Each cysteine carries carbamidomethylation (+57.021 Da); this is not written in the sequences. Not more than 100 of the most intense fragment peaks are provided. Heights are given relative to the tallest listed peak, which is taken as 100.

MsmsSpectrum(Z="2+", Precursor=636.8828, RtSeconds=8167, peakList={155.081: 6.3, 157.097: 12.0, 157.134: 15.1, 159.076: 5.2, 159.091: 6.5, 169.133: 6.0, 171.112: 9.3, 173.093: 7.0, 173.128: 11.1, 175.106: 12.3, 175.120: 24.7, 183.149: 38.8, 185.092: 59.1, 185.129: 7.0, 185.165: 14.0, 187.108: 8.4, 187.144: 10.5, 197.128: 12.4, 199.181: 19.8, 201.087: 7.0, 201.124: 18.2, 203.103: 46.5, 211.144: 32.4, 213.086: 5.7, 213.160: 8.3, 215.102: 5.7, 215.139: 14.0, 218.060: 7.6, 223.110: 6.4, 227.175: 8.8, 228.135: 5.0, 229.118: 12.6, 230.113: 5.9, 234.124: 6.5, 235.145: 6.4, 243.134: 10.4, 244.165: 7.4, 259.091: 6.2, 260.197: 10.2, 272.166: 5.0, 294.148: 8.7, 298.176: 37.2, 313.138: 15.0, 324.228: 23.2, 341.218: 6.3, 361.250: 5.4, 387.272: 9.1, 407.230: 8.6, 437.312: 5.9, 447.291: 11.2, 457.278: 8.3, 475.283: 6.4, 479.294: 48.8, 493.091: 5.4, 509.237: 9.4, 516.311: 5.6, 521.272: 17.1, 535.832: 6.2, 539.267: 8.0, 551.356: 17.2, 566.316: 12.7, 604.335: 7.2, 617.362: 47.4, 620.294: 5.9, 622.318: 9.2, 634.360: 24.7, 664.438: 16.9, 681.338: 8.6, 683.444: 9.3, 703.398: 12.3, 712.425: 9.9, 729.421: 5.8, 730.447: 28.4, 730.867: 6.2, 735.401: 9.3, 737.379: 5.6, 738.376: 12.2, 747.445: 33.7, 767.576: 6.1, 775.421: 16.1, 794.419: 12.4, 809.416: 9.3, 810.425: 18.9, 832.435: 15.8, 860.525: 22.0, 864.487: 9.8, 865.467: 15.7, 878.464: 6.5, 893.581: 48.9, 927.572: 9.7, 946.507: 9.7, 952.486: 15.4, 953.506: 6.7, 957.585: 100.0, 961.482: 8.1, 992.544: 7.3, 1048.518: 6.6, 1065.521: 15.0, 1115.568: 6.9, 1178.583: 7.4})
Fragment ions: 294.15 [y2 +M[Oxidation]K] | 407.23 [y3 +I] | 521.27 [y4 +N] | 634.36 [y5 +I] | 747.45 [y6 +L] | 860.53 [y7 +L] | 957.59 [y8 +P] | 479.29 [y8^2+] | 535.83 [y9^2+ +I] | 203.10 [b2 +TT] | 457.28 [y4-CH4SO] | 683.44 [y6-CH4SO] | 893.58 [y8-CH4SO] | 447.29 [y8-CH4SO^2+] | 185.09 [b2-H2O] | 298.18 [b3-H2O] | 175.11 [a2] | 324.23 [int. IPL] | 341.22 [int. LIN] | 437.31 [int. IPLL] | 551.36 [int. PLLIN] | 664.44 [int. PLLINI]
ID: TTIPLLINIM[Oxidation]K (high)
Mods: oxidation on M10; Formula: C58H105N13O16S; Calculated monoisotopic mass: 1271.7523 Da; Error: -1.0 ppm; Share of listed intensity explained: 40%; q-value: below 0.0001; From protein: Pyruvate carboxylase n-terminal domain (pycB, O67483); Position in protein: 416-426; Observed mass: 1271.751 Da; Order taken from the database: M10-K11

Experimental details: This sample is of Aquifex aeolicus origin. Experimental condition: strain: VF5; material: cells; medium: SME mineral medium with thiosulfate under H2/CO2; time: late exponential phase; extract: total protein extract (5% SDS), S-Trap digestion. Digested with trypsin. Precursors were fragmented using HCD; instrument: Q Exactive.